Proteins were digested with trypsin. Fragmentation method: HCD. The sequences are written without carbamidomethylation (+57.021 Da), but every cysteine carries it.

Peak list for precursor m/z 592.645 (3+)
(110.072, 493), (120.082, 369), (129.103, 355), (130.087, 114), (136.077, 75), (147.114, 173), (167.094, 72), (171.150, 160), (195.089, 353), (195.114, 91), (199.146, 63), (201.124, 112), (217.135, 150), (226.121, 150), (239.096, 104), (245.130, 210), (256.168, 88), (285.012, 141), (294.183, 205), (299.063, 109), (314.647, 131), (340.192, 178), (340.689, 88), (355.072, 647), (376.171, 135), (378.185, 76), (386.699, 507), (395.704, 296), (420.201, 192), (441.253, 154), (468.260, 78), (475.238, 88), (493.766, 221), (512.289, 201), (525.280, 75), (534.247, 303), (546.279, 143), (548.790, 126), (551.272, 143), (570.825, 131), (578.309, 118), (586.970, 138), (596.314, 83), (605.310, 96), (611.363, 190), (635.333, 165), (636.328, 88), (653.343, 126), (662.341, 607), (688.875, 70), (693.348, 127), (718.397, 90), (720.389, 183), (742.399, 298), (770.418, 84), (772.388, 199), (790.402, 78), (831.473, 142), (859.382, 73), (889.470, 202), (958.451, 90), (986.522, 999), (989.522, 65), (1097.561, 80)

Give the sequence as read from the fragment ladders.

Converting the precursor at m/z 592.645 (3+) to neutral mass gives 1774.913 Da.

Take water plus a proton (19.018) as the start and read the y series from the C-terminus:
y1 147.114: +128.096 = K
y2 294.183: +147.069 = F
y3 441.253: +147.070 = F
y4 512.289: +71.036 = A
y5 611.363: +99.074 = V
y6 742.399: +131.036 = M
y7 889.470: +147.071 = F
y8 986.522: +97.052 = P
Last y ion to whole peptide (MH+): 789.40 = a gap that this step does not resolve

b ladder as read from the N-terminus, with a proton (1.007) as the base:
b2 195.089: +194.082 = possibly G + H (order not shown)
b4 420.201: +225.112 = possibly P + Q (order not shown)
b5 534.247: +114.046 = N
b6 662.341: +128.094 = K
b7 790.402: +128.061 = Q

Putting the steps together: [194.082][225.112]NKQPFMVAFFK. This is not a full sequence.

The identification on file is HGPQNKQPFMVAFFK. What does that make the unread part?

194.082 Da is HG, whose residues add up to 194.080.
225.112 Da is PQ, whose residues add up to 225.111.
Peptide mass: 1774.898 Da (calculated).

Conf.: confident, 99%
Explained peaks: immonium H 110.072 | immonium F 120.082 | y1-H2O 129.103 | y1-NH3 130.087 | y1 147.114 | a2 167.094 | b2 195.089 | internal PF-CO 217.135 | internal PQ 226.121 | internal PF 245.130 | y2 294.183 | internal PFM 376.171 | internal FMV 378.185 | b7-H2O++ 386.699 | b7++ 395.704 | b4 420.201 | y3 441.253 | internal PQNK 468.260 | internal PFMV 475.238 | y8++ 493.766 | y4 512.289 | b5 534.247 | internal PFMVA 546.279 | p-NH3+++ 586.970 | y5 611.363 | b6 662.341 | internal PFMVAF 693.348 | y6 742.399 | b7-H2O 772.388 | b7 790.402 | y7 889.470 | y8 986.522 | y9-NH3 1097.561